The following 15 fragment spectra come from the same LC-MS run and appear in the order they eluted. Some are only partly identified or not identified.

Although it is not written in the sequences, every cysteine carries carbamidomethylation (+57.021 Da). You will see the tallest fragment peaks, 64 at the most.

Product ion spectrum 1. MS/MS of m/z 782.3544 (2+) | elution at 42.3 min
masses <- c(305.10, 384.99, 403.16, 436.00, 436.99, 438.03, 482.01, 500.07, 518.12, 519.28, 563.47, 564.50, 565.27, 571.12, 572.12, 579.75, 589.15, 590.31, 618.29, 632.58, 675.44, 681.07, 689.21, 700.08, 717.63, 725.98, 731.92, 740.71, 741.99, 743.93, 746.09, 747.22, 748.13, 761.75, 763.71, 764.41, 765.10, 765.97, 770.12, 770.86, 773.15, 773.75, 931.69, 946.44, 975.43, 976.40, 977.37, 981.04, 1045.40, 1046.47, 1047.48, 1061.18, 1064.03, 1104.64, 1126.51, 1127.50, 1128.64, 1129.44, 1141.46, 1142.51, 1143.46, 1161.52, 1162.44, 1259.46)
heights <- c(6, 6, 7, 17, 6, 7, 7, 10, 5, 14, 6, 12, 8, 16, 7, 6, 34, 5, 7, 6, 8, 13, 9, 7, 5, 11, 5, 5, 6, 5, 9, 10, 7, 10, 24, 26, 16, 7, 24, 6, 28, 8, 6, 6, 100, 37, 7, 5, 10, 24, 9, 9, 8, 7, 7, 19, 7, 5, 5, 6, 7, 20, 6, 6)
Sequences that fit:
1) SDAEDAPMEVDVSAK (confidence 90%)
Explained intensity: 51% | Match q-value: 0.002 | Residues the ladder does not order: S1-E4, P7-M8, D11-V12, S13-K15
Annotated peaks: 305.10: y3+, 384.99: b4-H2O+, 403.16: b4+, 500.07: b5-H2O+, 518.12: b5+, 519.28: y5+, 571.12: b6-H2O+, 572.12: b6-H2O+ M+1, 589.15: b6+, 590.31: b6+ M+1, 618.29: y6+, 747.22: y7+, 773.15: precursor-H2O++, 946.44: b9+, 975.43: y9+, 976.40: y9+ M+1, 1045.40: b10+, 1046.47: y10+, 1047.48: y10+ M+1, 1142.51: b11-H2O+, 1143.46: y11-H2O+, 1161.52: y11+, 1162.44: y11+ M+1, 1259.46: b12+

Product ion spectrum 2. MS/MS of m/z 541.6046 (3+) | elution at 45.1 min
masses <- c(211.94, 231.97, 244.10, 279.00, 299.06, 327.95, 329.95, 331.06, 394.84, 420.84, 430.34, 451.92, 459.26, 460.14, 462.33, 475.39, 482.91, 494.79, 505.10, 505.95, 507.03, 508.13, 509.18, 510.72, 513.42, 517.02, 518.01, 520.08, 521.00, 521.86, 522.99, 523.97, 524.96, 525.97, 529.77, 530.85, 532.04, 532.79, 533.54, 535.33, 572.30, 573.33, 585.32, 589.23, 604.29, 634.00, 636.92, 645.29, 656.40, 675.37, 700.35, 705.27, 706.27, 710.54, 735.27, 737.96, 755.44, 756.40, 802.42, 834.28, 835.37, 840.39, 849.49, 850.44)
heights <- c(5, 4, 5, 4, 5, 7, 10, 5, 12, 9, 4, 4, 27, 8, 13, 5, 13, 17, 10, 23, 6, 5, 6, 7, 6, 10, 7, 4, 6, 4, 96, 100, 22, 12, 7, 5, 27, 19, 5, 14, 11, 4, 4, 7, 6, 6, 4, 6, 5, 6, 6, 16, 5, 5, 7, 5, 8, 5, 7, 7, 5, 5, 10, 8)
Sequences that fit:
1) HIPQGAALEADWDAK selected as M+1 (confidence 99%)
Explained intensity: 16% | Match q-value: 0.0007 | Residues the ladder does not order: H1-A6, D11-W12, D13-K15
Annotated peaks: 394.84: b8++, 459.26: b9++ or b4-NH3+, 494.79: b10++, 535.33: precursor-H2O+++, 604.29: b6+, 645.29: b12++, 675.37: b7+, 705.27: y6+, 706.27: y6+ M+1, 834.28: y7+

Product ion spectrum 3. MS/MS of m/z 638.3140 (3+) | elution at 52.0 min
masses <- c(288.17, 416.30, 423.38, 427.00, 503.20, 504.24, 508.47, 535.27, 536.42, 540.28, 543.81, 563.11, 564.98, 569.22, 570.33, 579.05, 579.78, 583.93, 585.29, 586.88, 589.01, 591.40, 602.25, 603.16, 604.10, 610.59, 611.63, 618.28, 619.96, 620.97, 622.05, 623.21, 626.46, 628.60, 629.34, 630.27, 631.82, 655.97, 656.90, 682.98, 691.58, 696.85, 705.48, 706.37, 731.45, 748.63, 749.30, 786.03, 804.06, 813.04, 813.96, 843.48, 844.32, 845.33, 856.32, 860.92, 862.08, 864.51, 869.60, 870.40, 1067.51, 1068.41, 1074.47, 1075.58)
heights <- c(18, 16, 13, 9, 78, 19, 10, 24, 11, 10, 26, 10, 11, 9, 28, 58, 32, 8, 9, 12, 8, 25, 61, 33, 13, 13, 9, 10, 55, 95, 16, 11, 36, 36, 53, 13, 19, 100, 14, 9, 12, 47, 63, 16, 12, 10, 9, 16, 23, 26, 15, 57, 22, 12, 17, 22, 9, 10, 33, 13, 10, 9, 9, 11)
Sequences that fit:
1) AIQMHEDLENEVSQIR selected as M+1 (confidence 99%)
Explained intensity: 32% | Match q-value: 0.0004 | Residues the ladder does not order: A1-I2, Q3-E9
Annotated peaks: 288.17: y2+, 416.30: y3+, 423.38: y7++, 503.20: y4+, 504.24: y4+ M+1, 585.29: y5-NH3+, 591.40: b10++, 602.25: y5+, 655.97: b11++, 705.48: b12++, 731.45: y6+, 813.04: b14++, 864.51: y14++, 869.60: b15++, 1067.51: b9+

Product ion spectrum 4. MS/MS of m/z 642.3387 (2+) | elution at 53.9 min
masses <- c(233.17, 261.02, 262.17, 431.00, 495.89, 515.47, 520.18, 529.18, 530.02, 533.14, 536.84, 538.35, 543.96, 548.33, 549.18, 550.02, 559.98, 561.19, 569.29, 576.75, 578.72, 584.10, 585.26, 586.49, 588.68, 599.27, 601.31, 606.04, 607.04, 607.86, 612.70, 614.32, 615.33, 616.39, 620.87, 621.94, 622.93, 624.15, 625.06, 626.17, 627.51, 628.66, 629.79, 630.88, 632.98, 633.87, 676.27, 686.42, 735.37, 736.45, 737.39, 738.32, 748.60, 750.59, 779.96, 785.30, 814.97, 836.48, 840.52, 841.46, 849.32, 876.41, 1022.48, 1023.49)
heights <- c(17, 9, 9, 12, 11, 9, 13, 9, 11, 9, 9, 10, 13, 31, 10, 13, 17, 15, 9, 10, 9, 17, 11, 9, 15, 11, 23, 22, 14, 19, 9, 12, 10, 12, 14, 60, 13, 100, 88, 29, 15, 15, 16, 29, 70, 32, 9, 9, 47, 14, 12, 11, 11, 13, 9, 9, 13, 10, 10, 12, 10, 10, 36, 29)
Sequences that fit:
1) FIDATPFASSVK selected as M+1 (confidence 35%)
Annotated peaks: 233.17: a2+, 261.02: b2+, 520.18: a5+, 548.33: b5+, 549.18: b5+ M+1, 632.98: precursor-H2O++, 735.37: y7+, 736.45: y7+ M+1, 836.48: y8+, 1022.48: y10+, 1023.49: y10+ M+1

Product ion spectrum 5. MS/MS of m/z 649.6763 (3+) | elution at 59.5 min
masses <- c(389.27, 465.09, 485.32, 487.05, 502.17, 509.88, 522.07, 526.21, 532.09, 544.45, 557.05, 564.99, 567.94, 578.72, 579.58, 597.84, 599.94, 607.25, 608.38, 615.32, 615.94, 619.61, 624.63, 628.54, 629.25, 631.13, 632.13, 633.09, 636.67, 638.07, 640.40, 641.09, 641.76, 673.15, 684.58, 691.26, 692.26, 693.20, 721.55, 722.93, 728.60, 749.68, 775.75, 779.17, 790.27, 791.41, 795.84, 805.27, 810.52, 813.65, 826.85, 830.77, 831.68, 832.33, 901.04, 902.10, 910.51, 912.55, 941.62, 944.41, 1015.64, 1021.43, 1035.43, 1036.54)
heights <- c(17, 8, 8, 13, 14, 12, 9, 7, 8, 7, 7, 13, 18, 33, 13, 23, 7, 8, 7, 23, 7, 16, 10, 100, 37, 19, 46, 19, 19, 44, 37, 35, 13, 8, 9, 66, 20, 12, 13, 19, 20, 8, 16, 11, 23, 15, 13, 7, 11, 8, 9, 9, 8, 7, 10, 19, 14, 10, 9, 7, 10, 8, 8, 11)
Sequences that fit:
1) YLKDPVIVDLVGEDDQK selected as M+1 (confidence 45%)
Annotated peaks: 465.09: b8++, 509.88: y9++, 578.72: b10++, 615.94: y11++, 628.54: b11++, 673.15: y6-H2O+, 691.26: y6+, 692.26: y6+ M+1, 721.55: b13++, 779.17: b14++, 790.27: y7+, 791.41: y7+ M+1

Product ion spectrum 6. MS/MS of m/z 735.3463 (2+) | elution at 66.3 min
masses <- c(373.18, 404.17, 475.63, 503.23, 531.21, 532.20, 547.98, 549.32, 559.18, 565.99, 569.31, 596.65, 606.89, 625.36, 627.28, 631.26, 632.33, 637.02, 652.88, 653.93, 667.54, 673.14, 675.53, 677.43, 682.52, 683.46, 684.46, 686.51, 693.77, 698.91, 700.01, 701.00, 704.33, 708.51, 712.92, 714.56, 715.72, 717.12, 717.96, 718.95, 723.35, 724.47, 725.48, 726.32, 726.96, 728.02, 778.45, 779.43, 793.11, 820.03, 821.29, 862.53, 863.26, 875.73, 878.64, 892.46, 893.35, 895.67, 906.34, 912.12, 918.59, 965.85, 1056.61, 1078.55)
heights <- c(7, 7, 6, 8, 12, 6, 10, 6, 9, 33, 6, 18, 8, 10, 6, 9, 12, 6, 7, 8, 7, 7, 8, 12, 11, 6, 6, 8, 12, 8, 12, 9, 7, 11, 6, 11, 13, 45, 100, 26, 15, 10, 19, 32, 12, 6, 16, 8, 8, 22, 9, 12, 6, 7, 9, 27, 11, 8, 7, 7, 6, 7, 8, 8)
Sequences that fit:
1) EFNWNFQNLEK selected as M+1 (confidence 99%)
Explained intensity: 20% | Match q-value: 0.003 | Residues the ladder does not order: E1-N3, N8-K11
Annotated peaks: 373.18: b3-H2O+, 503.23: y4+, 549.32: a4+, 559.18: b4-H2O+, 631.26: y5+, 673.14: b5-H2O+, 726.32: precursor-H2O++, 778.45: y6+, 779.43: y6+ M+1, 821.29: b6-NH3+, 892.46: y7+, 893.35: y7+ M+1, 1078.55: y8+

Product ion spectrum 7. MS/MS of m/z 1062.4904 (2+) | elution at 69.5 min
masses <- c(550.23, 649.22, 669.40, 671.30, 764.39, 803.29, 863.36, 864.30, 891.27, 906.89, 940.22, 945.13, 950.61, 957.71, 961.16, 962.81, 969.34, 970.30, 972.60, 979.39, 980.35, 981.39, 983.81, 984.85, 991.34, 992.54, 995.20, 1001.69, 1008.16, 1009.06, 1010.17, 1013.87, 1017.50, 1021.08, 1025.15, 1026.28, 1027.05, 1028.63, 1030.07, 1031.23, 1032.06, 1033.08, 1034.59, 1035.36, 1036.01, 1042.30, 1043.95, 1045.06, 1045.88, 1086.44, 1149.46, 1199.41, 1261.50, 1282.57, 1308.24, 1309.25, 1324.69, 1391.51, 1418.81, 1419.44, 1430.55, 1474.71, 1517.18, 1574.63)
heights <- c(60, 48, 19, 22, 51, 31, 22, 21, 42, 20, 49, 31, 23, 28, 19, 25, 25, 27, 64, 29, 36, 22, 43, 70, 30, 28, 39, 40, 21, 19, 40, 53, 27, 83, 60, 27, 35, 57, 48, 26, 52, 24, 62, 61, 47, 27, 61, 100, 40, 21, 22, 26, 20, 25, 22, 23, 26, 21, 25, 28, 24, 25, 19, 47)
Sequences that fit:
1) ANSGFSYEYQLVDVPDYR selected as M+1 (confidence 55%)
Annotated peaks: 550.23: y4+, 649.22: y5+, 764.39: y6+, 863.36: y7+, 969.34: y16++, 1086.44: y9-H2O+, 1474.71: b13+

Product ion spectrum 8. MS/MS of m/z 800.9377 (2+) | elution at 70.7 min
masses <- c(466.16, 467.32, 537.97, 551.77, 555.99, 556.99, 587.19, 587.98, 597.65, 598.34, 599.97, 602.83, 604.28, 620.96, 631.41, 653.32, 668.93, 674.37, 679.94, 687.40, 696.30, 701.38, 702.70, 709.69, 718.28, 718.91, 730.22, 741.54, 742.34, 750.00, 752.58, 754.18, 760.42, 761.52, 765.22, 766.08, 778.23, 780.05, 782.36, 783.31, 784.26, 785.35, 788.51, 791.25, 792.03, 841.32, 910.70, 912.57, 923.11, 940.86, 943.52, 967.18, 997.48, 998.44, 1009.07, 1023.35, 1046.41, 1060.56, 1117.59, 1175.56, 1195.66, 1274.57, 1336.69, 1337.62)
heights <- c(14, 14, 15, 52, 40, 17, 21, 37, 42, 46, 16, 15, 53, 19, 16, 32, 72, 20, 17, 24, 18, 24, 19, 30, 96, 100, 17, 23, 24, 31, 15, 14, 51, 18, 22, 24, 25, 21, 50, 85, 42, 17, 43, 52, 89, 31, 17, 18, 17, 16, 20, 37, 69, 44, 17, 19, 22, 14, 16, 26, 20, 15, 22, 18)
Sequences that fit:
1) VNLVDSNVRPLEVF (confidence 99%)
Explained intensity: 27% | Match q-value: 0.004 | Residues the ladder does not order: V1-L3, S6-N7, P10-E12, V13-F14
Annotated peaks: 604.28: y5+, 668.93: b12++, 742.34: b7+, 760.42: y6+, 761.52: y6+ M+1, 792.03: precursor-H2O++, 841.32: b8+, 997.48: b9+, 998.44: b9+ M+1, 1060.56: y9+, 1175.56: y10+, 1274.57: y11+, 1336.69: b12+, 1337.62: b12+ M+1

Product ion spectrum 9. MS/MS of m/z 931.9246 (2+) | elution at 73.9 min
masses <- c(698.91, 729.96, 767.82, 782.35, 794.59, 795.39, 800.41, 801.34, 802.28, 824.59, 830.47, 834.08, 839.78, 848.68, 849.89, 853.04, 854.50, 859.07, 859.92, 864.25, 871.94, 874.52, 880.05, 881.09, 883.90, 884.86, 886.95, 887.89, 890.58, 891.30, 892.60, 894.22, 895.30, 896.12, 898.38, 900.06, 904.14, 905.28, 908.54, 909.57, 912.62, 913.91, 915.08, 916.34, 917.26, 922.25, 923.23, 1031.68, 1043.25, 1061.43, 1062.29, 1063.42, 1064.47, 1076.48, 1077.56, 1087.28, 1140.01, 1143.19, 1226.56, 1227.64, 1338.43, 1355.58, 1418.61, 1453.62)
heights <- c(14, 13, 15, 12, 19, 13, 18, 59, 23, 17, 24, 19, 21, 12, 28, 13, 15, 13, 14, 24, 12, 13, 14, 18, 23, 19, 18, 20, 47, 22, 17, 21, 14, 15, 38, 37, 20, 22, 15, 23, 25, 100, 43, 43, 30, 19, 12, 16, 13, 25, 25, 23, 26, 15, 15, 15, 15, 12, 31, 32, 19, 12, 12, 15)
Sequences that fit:
1) GFGFVQYFDPNDAADAK selected as M+1 (confidence 70%)
Annotated peaks: 782.35: b7-NH3+, 801.34: y8+, 802.28: y8+ M+1, 916.34: y9+, 917.26: y9+ M+1, 1061.43: b9+, 1063.42: y10+, 1226.56: y11+, 1453.62: y13+

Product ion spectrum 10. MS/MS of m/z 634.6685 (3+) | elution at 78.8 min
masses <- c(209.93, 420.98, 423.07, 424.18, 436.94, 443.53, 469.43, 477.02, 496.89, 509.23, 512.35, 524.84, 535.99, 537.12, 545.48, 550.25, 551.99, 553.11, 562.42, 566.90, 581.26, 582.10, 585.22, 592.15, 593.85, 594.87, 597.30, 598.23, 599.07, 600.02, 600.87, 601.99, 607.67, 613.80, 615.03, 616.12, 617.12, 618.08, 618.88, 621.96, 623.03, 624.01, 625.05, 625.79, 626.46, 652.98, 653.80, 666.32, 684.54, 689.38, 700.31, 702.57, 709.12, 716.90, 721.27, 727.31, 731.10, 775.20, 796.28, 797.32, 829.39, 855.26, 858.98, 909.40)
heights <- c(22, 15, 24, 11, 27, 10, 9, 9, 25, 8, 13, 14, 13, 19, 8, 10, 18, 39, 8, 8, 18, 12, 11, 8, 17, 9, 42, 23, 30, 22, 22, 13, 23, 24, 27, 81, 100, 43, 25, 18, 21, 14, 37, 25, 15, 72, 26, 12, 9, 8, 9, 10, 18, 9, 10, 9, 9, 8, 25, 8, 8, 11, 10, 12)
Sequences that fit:
1) IQNLQPGQIIMDIDFR selected as M+1 (confidence 50%)
Annotated peaks: 496.89: b9++, 550.25: y4+, 553.11: b10++, 566.90: y9-H2O++, 597.30: b5+, 652.98: y11++, 716.90: y12++, 796.28: y6+, 797.32: y6+ M+1, 909.40: y7+

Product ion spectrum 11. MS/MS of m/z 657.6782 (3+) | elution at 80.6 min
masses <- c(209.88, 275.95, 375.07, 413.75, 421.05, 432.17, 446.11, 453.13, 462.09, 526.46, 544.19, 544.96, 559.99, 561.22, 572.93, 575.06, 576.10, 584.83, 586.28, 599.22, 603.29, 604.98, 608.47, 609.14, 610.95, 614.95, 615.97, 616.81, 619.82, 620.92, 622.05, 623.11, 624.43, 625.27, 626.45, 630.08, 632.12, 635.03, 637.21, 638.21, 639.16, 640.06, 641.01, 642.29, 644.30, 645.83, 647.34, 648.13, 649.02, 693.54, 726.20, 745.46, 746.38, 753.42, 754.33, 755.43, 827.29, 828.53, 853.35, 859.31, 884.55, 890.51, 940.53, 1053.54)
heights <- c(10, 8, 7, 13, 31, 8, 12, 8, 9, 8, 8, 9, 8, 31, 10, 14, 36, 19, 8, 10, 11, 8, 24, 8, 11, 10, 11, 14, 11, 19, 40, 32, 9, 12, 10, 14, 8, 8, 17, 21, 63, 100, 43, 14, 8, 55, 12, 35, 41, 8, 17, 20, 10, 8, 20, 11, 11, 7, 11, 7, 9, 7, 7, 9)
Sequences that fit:
1) STILNLLAGDLNPSEGEAR selected as M+1 (confidence 99%)
Explained intensity: 17% | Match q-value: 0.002 | Residues the ladder does not order: S1-L6, G9-L11, E17-R19
Annotated peaks: 375.07: y3+, 432.17: y4+, 544.19: y10++ or y5-NH3+, 561.22: y5+, 572.93: y11++, 608.47: y12++, 625.27: b6-NH3+, 642.29: b6+, 648.13: y6+, 745.46: y7+, 746.38: y7+ M+1, 859.31: y8+

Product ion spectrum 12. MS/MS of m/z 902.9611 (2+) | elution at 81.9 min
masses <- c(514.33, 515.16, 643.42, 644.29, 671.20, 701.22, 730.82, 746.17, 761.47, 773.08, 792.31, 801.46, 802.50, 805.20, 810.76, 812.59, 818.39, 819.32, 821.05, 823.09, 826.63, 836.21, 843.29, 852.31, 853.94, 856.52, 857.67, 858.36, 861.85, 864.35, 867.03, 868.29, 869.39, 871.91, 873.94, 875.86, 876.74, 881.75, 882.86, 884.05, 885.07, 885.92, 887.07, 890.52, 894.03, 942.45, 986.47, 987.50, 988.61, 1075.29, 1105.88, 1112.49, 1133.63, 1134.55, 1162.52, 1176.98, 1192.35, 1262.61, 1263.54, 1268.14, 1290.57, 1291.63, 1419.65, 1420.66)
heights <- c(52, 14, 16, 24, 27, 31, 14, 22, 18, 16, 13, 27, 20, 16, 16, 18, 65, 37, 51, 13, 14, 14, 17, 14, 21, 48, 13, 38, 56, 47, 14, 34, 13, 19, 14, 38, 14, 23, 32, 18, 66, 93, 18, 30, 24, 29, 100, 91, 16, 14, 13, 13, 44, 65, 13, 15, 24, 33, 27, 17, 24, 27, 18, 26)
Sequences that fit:
1) ALDEIEFPEFVEPLR selected as M+1 (confidence 99%)
Explained intensity: 25% | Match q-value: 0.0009 | Residues the ladder does not order: L2-I5, P8-V11, P13-R15
Annotated peaks: 514.33: y4+, 515.16: y4+ M+1, 671.20: b6+, 818.39: b7+, 819.32: b7+ M+1, 867.03: y14++, 986.47: y8+, 1133.63: y9+, 1262.61: y10+, 1263.54: y10+ M+1, 1290.57: b11+, 1419.65: b12+

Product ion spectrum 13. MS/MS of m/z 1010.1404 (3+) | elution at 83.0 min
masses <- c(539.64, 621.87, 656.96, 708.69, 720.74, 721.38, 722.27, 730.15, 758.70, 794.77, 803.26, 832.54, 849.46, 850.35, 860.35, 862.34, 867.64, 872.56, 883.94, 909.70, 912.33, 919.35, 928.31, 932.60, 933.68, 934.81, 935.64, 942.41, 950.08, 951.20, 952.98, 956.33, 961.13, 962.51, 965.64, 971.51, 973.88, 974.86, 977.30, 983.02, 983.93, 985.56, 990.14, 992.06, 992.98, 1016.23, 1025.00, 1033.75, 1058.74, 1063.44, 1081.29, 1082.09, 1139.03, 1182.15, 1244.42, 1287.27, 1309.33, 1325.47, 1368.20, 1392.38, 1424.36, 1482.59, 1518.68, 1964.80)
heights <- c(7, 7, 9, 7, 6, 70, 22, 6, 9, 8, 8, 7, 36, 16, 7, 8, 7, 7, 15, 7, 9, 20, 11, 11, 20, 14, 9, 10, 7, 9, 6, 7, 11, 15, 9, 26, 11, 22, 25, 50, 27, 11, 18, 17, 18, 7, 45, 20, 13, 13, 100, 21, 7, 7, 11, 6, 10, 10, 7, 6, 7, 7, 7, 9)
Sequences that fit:
1) AAPGGGGATDAGPEDSFFEMVTLQPGGVYTK selected as M+1 (confidence 60%)
Annotated peaks: 720.74: b17-H2O++, 721.38: y7+, 722.27: y7+ M+1, 730.15: b17++, 803.26: b18++, 832.54: y8-NH3+, 849.46: y8+, 850.35: y8+ M+1, 933.68: b20++, 962.51: y9+, 973.88: b21-H2O++, 983.02: b21++, 1033.75: b22++, 1063.44: y10+, 1081.29: b23-H2O++, 1309.33: y25++ or b28++, 1964.80: b21+

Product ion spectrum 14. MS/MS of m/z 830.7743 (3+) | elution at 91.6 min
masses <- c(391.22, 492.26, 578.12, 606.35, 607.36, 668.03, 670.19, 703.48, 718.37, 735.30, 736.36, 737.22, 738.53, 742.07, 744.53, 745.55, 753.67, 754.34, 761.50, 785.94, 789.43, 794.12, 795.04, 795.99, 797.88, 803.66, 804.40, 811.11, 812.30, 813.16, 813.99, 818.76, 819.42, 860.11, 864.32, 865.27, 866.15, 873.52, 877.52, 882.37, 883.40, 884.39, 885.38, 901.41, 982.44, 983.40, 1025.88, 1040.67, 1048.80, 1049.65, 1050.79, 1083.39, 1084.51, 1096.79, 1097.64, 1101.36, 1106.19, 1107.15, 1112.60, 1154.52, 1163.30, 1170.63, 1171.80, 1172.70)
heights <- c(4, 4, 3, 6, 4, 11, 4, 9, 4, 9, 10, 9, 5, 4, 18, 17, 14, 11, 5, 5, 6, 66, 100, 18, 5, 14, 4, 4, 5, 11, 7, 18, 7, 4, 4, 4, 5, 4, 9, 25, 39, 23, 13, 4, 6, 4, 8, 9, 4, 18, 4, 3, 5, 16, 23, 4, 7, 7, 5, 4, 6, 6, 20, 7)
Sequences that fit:
1) HKLGVADFDLLTM[+15.9949]IGKGAFGEVR (confidence 75%)
Annotated peaks: 606.35: b6+, 703.48: b7-H2O+, 718.37: y7-NH3+, 735.30: y7+, 754.34: y14++, 785.94: b14++, 1096.79: b10+

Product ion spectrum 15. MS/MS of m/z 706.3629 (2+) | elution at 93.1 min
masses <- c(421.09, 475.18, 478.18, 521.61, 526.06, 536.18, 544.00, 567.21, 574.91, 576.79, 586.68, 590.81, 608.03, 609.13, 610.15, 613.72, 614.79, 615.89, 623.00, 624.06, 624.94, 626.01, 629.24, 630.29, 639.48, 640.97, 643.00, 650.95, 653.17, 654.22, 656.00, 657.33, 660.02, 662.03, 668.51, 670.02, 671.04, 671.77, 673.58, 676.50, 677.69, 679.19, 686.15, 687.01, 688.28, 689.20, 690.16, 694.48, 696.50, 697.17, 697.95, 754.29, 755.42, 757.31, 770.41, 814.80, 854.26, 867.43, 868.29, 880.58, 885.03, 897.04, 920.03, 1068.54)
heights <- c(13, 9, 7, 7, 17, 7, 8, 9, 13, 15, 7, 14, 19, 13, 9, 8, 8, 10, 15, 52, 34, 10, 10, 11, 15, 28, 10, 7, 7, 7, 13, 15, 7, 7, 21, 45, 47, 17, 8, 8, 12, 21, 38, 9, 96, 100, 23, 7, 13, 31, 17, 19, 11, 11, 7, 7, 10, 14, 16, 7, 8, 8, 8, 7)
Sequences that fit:
1) ETLEALLDMFTK selected as M+1 (confidence 35%)
Annotated peaks: 526.06: y4+ or b5-H2O+, 544.00: b5+, 590.81: y10++, 657.33: b6+, 697.17: precursor-H2O++, 754.29: y6+, 755.42: y6+ M+1, 770.41: b7+, 867.43: y7+

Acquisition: Enzyme: trypsin. Fragmentation | CID. Fragment m/z values are accurate only to about 0.5.